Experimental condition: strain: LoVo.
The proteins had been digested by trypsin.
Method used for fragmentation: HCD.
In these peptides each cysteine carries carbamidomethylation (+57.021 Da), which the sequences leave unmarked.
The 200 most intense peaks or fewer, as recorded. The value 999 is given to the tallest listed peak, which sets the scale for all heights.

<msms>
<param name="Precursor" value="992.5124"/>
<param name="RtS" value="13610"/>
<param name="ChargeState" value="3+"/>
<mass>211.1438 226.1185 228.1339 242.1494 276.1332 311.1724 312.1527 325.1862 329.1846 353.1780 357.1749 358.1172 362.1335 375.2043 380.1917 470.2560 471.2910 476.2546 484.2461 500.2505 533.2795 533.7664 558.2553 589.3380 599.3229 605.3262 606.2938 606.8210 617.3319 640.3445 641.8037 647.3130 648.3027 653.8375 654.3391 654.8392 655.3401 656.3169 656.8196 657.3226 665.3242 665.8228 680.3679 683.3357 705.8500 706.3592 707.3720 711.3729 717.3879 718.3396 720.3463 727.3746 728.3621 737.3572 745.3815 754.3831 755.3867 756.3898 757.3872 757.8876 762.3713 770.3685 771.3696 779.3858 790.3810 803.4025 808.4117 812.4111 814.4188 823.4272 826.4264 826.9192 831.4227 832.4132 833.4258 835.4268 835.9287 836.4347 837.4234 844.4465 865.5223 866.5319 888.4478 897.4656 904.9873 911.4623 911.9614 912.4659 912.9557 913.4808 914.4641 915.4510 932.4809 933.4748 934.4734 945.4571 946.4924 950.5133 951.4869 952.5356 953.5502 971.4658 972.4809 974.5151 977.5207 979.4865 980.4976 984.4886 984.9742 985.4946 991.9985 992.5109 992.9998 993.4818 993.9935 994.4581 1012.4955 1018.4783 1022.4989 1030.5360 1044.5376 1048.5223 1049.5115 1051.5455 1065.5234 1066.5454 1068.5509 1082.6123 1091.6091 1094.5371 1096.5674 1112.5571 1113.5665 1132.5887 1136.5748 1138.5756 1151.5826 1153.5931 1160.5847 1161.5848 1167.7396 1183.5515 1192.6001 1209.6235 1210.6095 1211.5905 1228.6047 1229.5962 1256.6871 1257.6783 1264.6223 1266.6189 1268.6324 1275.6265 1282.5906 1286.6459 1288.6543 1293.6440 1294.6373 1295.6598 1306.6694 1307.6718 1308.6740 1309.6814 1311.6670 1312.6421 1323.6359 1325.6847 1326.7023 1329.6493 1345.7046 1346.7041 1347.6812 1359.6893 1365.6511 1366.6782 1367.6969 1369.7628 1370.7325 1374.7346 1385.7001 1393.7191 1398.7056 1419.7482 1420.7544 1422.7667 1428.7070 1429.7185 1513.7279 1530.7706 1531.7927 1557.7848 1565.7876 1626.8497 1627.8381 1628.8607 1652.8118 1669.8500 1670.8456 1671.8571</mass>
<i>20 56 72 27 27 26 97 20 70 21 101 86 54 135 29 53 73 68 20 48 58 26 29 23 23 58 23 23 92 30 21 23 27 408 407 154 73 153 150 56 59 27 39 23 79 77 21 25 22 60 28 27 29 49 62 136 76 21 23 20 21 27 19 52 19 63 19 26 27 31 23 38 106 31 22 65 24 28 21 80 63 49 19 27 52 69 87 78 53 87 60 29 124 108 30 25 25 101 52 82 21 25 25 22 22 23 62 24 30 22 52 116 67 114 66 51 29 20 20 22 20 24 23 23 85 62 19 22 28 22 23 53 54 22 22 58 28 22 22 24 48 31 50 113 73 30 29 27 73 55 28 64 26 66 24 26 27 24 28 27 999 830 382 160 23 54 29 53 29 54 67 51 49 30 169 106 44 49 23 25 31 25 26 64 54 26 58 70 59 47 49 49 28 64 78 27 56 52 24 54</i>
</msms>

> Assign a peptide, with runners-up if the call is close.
{"(+43.01)-KPKNENPVDYTVQIPPSTTYAITPMK": "very strong, 99%"}

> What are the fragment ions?
- 375.2043: y3
- 476.2546: y4
- 589.3380: y5
- 823.4272: y7
- 1112.5571: y10
- 1209.6235: y11
- 1306.6694: y12
- 653.8375: y12 2+
- 1419.7482: y13
- 640.3445: b5
- 754.3831: b6
- 950.5133: b8
- 1065.5234: b9
- 533.2795: b9 2+
- 1228.6047: b10
- 1329.6493: b11
- 665.3242: b11 2+
- 1428.7070: b12
- 1669.8500: b14
- 835.4268: b14 2+
- 932.4809: b16 2+
- 1094.5371: y10-H2O
- 1192.6001: y11-NH3
- 1288.6543: y12-H2O
- 1530.7706: y14-NH3
- 1393.7191: y25-H2O 2+
- 737.3572: b6-NH3
- 1048.5223: b9-NH3
- 1211.5905: b10-NH3
- 606.2938: b10-NH3 2+
- 1312.6421: b11-NH3
- 656.3169: b11-H2O 2+
- 705.8500: b12-H2O 2+
- 770.3685: b13-NH3 2+
- 1652.8118: b14-NH3
- 826.4264: b14-H2O 2+
- 826.9192: b14-NH3 2+
- 1068.5509: b19-NH3 2+
- 992.5109: prec 3+
- 211.1438: IP internal
- 228.1339: VQ internal
- 242.1494: QI internal
- 311.1724: NPV internal
- 312.1527: PVD internal
- 654.3391: y12 2+ M+1
- 654.8392: y12 2+ M+2
- 655.3401: y12 2+ M+3
- 656.8196: b11-H2O 2+ M+1
- 657.3226: b11-H2O 2+ M+2
- 665.8228: b11 2+ M+1
- 755.3867: b6 M+1
- 756.3898: b6 M+2
- 835.9287: b14 2+ M+1
- 836.4347: b14 2+ M+2
- 1113.5665: y10 M+1
- 1307.6718: y12 M+1
- 1308.6740: y12 M+2
- 1309.6814: y12 M+3
- 1420.7544: y13 M+1
- 1429.7185: b12 M+1
- 1670.8456: b14 M+1

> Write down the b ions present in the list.
b5, b6, b8, b9, b10, b11, b12, b14 and b16.

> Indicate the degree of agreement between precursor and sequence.
The computed m/z is 992.5109; the error is therefore +1.5 ppm.